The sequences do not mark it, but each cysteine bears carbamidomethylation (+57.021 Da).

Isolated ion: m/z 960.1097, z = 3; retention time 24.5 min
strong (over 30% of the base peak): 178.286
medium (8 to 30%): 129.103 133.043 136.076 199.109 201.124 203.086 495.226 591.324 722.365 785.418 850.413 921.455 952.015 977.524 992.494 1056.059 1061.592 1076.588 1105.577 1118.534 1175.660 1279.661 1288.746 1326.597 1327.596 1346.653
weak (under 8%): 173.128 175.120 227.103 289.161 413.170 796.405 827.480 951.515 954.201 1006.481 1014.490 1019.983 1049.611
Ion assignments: 495.226 [y4], 722.365 [y6 +NI], 850.413 [y7 +Q], 921.455 [y8 +A], 992.494 [y9 +A], 1105.577 [y10 +L], 1279.661 [y12 +SS], 203.086 [b2 +MA], 1326.597 [b11], 129.103 [y1-H2O], 133.043 [imm C(cam)], 136.076 [imm Y], 1327.596 [b11 isotope]
Peptide call: MALSEDRWSSYCLSSLAAQNICTSK (prob. 90%)
Elemental formula: C120H192N34O42S3
Mass error: -0.8 ppm
Share of listed intensity explained: 35%
Bonds covered: 9 of 24
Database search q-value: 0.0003
Organism: Mus musculus

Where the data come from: The sample originates from Mus musculus. The sample: material: chromatoid body from testis; genotype: control (Smg6 floxed, Ngn3-Cre negative); extract: DDX4 immunoprecipitation (chromatoid body isolation). The proteins were cleaved with trypsin. Mass spectrometer: LTQ Orbitrap Elite. Fragmentation method: HCD.